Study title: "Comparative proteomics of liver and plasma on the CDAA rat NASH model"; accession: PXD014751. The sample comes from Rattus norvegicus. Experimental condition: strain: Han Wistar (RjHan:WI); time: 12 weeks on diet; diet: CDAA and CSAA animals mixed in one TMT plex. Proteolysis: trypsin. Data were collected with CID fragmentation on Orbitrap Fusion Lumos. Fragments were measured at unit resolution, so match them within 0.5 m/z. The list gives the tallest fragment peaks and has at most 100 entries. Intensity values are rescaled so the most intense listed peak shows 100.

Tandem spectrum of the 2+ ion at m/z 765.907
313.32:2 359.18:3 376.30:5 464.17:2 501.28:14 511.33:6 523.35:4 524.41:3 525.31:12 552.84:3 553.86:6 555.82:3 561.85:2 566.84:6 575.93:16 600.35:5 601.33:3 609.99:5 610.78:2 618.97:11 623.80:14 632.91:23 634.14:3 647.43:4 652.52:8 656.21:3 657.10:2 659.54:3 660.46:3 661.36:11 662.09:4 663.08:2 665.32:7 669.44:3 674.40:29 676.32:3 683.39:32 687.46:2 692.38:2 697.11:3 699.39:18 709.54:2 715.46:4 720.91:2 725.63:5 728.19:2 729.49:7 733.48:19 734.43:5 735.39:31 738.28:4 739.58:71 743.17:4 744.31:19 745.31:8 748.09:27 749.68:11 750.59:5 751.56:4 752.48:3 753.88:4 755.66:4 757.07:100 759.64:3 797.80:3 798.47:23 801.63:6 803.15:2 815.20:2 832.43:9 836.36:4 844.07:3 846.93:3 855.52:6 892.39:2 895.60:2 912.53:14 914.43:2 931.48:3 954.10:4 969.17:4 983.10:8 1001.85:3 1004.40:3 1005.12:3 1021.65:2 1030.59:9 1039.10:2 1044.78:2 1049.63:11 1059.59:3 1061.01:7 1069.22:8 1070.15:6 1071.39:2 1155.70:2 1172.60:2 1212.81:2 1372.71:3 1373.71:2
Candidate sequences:
1. [TMT6plex]-GVDVVVGGHTNTF (very strong)
Monoisotopic mass: 1529.8041 Da; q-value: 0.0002; Protein: 5'-nucleotidase (Nt5e, P21588); Precursor neutral mass: 1529.799 Da; Termini: one end was not made by the enzyme; Residues whose order the peaks leave open: G1-D3
Fragment annotation:
y4-18: 464.17
b3: 501.28
b9(2+): 525.31
b10(2+): 575.93
b4: 600.35
b11(2+): 632.91
b12-18(2+): 674.40
y6: 676.32
b12(2+): 683.39
b5: 699.39
y7: 733.48
y7 M+1: 734.43
prec-18(2+): 757.07
b6: 798.47
y8: 832.43
b7: 855.52
b8: 912.53
y9-17: 914.43
y9: 931.48
y10: 1030.59
b9: 1049.63